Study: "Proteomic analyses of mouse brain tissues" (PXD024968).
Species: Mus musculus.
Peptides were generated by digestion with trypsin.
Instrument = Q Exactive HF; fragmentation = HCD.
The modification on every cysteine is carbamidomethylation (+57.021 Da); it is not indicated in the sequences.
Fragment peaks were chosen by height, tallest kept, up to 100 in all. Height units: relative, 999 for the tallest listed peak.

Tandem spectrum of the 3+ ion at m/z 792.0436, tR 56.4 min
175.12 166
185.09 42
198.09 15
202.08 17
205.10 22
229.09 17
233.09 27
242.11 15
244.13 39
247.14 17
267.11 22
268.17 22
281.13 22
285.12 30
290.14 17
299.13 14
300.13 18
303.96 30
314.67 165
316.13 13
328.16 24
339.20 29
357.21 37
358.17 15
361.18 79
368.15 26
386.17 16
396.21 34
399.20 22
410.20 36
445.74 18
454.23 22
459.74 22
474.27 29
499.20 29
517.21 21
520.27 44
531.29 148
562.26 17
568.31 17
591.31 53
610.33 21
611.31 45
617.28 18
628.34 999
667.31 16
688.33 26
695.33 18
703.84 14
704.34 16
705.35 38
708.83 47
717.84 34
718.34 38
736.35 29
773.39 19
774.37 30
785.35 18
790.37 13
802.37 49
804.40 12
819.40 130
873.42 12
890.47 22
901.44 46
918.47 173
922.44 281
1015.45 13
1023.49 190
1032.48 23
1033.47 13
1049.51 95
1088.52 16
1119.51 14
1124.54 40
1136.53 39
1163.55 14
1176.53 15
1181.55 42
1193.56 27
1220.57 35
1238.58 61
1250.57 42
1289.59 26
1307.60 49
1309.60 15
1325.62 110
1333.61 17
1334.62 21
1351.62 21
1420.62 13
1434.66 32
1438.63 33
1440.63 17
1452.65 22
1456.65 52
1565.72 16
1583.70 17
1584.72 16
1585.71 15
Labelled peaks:
m/z 175.12: y1
m/z 202.08: int SGG
m/z 205.10: int TM-CO
m/z 229.09: int NN
m/z 233.09: int TM
m/z 244.13: b2
m/z 268.17: int PGI
m/z 290.14: y2
m/z 300.13: int ANN
m/z 314.67: y6^2+
m/z 328.16: int NNV
m/z 339.20: b3-H2O
m/z 357.21: b3
m/z 361.18: y3
m/z 396.21: y7^2+
m/z 399.20: int ANNV
m/z 410.20: b7^2+
m/z 454.23: int PGIAD
m/z 459.74: b8^2+
m/z 474.27: y4
m/z 520.27: b4
m/z 531.29: y5
m/z 591.31: b5
m/z 610.33: y6-H2O
m/z 611.31: y6-NH3
m/z 617.28: b12-NH3^2+
m/z 628.34: y6
m/z 667.31: b13-H2O^2+
m/z 688.33: b6-NH3
m/z 705.35: b6
m/z 717.84: b14-H2O^2+
m/z 718.34: b14-NH3^2+
m/z 773.39: y7-H2O
m/z 774.37: y7-NH3
m/z 802.37: b7-NH3
m/z 819.40: b7
m/z 890.47: a8
m/z 901.44: b8-NH3
m/z 918.47: b8
m/z 922.44: y8
m/z 1023.49: y9
m/z 1032.48: b9-NH3
m/z 1049.51: b9
m/z 1119.51: b10-NH3
m/z 1124.54: y10
m/z 1136.53: b10
m/z 1163.55: y11-H2O
m/z 1176.53: b11-NH3
m/z 1181.55: y11
m/z 1193.56: b11
m/z 1220.57: y12-H2O
m/z 1238.58: y12
m/z 1250.57: b12
m/z 1307.60: y13-H2O
m/z 1325.62: y13
m/z 1333.61: b13-H2O
m/z 1334.62: b13-H2O isotope
m/z 1351.62: b13
m/z 1434.66: b14-H2O
m/z 1438.63: y14-H2O
m/z 1456.65: y14
m/z 1565.72: b15-H2O
m/z 1583.70: b15
Candidates:
1. KDLYANNVMSGGTTMYPGIADR, secure, 99%
Modifications: none | Molecular formula: C101H160N28O34S2 | Mass error: -0.1 ppm | Intensity explained: 85% | Cleavages seen: 20 of 21 | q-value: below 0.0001 | From protein: Actin, alpha skeletal muscle (Acta1, P68134)